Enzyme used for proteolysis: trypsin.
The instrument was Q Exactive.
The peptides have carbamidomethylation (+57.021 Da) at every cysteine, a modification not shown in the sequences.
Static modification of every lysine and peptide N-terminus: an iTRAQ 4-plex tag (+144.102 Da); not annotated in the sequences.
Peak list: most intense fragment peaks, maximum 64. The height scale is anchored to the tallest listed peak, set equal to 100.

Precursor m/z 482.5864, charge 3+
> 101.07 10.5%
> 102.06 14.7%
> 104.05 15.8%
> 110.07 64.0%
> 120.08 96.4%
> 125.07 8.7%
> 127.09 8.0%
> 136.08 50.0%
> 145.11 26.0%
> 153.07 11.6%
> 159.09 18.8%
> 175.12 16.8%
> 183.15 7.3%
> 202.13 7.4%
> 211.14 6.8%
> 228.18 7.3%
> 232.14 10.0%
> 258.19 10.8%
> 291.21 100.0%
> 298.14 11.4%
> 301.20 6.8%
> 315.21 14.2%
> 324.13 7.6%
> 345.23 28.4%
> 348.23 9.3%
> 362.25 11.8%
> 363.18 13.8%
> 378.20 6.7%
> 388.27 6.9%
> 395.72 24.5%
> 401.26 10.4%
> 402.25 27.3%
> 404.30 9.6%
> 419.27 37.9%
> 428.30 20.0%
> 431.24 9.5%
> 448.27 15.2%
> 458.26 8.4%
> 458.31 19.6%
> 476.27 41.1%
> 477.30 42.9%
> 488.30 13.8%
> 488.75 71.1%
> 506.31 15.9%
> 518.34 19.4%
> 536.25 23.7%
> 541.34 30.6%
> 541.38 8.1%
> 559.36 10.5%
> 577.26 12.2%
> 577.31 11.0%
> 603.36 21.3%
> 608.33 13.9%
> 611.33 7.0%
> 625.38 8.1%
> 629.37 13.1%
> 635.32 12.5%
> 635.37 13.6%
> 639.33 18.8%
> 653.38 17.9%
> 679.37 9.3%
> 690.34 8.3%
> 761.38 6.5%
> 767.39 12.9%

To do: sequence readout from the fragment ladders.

Precursor m/z = 482.5864, charge = 3+, neutral mass = 1444.737 Da.

Series: y; read from: C-terminus; start: water plus a proton (19.018):
y1 291.21: +272.19 = K(+144.10)
y2 477.30: +186.09 = W
y3 608.33: +131.03 = M
y4 679.37: +71.04 = A
Difference between MH+ and the last y ion: 766.37 = unidentified residues

Take a proton (1.007) as the start and read the b series from the N-terminus:
b2 363.18: +362.17 = a gap, perhaps A + M(+15.99), or M + S, after taking off the terminal +144.10
b3 476.27: +113.09 = L/I
b4 639.33: +163.06 = Y
b5 767.39: +128.06 = Q

That gives [gap 362.17]LYQAMWK; these steps do not settle the rest. I and L are not distinguished.

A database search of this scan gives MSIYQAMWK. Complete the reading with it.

362.17 = [+144.1021]-MS (calculated 362.175)
Whole peptide: calculated 1444.745 Da, measured 1444.737.

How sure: very strong, 99%
Assigned peaks: 291.21 [y1], 477.30 [y2], 608.33 [y3], 679.37 [y4], 363.18 [b2], 476.27 [b3], 639.33 [b4], 767.39 [b5], 458.26 [b3-H2O], 448.27 [a3], 611.33 [a4], 101.07 [immonium Q], 104.05 [immonium M], 136.08 [immonium Y], 159.09 [immonium W], 145.11 [whole tag]